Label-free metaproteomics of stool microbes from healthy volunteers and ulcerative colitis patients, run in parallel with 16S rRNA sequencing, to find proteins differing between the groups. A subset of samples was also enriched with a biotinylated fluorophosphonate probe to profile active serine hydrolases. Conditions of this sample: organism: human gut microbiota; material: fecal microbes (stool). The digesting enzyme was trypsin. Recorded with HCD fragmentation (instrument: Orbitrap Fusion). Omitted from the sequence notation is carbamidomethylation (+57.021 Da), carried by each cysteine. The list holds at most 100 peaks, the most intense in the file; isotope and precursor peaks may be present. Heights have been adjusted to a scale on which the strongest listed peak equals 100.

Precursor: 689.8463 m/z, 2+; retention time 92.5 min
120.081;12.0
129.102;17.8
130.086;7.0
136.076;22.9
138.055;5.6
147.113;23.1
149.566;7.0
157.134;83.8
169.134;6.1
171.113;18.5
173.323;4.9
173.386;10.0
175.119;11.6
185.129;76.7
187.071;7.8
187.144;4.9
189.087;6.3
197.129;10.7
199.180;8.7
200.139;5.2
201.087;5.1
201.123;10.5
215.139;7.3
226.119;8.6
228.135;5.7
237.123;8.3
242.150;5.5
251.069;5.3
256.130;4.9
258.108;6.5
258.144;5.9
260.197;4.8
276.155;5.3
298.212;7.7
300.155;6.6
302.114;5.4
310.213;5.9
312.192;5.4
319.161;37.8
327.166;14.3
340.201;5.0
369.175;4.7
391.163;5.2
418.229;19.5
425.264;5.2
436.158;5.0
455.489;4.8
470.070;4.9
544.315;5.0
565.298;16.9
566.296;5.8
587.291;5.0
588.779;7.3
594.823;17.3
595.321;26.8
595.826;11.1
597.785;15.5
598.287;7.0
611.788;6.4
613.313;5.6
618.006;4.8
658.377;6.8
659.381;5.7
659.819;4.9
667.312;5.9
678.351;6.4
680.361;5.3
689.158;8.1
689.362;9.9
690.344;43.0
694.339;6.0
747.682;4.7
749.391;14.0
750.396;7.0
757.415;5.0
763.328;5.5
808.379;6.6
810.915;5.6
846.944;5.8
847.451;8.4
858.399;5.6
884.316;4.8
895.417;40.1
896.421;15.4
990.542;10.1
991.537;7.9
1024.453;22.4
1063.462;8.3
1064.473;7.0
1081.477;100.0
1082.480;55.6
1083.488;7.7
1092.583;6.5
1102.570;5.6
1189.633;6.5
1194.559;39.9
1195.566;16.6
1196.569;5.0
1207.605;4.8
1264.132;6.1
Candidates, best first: {"ALLGESNEFVGDK": 0.75, "AILGESNEFVGDK": 0.25}
Annotated peaks, taking the likeliest candidate:
- 120.081: imm F
- 129.102: y1-H2O
- 130.086: y1-NH3
- 147.113: y1
- 157.134: a2
- 171.113: internal LG
- 185.129: b2
- 187.071: internal GE
- 298.212: b3
- 300.155: internal LGE
- 319.161: y3
- 391.163: internal NEF
- 418.229: y4
- 565.298: y5
- 566.296: y5 isotope
- 588.779: y11-H2O++
- 597.785: y11++
- 598.287: y11++ isotope
- 694.339: y6
- 808.379: y7
- 895.417: y8
- 896.421: y8 isotope
- 1024.453: y9
- 1063.462: y10-H2O
- 1064.473: y10-H2O isotope
- 1081.477: y10
- 1082.480: y10 isotope
- 1083.488: y10 2nd isotope
- 1194.559: y11
- 1195.566: y11 isotope
- 1196.569: y11 2nd isotope